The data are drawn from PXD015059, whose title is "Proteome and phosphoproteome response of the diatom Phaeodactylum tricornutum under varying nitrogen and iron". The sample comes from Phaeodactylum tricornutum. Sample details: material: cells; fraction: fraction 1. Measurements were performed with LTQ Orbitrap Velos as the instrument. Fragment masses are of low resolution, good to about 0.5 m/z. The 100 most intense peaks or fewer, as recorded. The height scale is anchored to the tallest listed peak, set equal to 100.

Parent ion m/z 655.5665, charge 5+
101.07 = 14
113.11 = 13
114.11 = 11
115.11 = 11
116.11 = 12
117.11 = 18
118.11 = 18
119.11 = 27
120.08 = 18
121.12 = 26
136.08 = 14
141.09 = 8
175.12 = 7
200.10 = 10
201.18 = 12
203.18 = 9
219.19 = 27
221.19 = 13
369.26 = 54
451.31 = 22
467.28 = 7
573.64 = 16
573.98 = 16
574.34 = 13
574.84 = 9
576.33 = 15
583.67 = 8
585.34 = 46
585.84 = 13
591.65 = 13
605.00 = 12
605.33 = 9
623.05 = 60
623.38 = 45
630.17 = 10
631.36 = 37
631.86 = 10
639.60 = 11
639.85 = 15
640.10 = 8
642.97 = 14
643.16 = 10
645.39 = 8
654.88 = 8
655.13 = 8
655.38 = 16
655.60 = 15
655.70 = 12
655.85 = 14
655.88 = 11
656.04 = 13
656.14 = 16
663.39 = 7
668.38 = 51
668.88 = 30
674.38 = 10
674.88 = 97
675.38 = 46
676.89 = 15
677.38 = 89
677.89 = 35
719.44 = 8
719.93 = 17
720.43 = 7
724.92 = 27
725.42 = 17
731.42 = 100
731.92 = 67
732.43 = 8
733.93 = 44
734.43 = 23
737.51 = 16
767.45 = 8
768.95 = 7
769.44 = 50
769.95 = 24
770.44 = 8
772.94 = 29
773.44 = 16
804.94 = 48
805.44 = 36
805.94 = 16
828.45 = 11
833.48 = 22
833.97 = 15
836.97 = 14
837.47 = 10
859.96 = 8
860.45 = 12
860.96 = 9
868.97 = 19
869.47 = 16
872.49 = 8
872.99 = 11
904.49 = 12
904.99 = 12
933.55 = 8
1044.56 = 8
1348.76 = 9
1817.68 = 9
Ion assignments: y1 +K[iTRAQ8plex] = 451.31, y8²⁺ = 574.34, y9²⁺ +N = 631.36, y11²⁺ +EA = 731.42, y12²⁺ +F = 804.94, y13²⁺ +E = 869.47, b1 +[iTRAQ8plex]-K[iTRAQ8plex] = 737.51, b1²⁺ = 369.26, b2²⁺ +K[iTRAQ8plex] = 585.34, b5²⁺ +HET = 769.44, b6²⁺ +E = 833.48, y3-H2O = 663.39
Match: [iTRAQ8plex]-K[iTRAQ8plex]K[iTRAQ8plex]HETEFEANPAAINDDK[iTRAQ8plex]
Est. probability: 99%
Monoisotopic mass: 3272.8076 Da; Mass error: -3.5 ppm; Intensity explained: 21%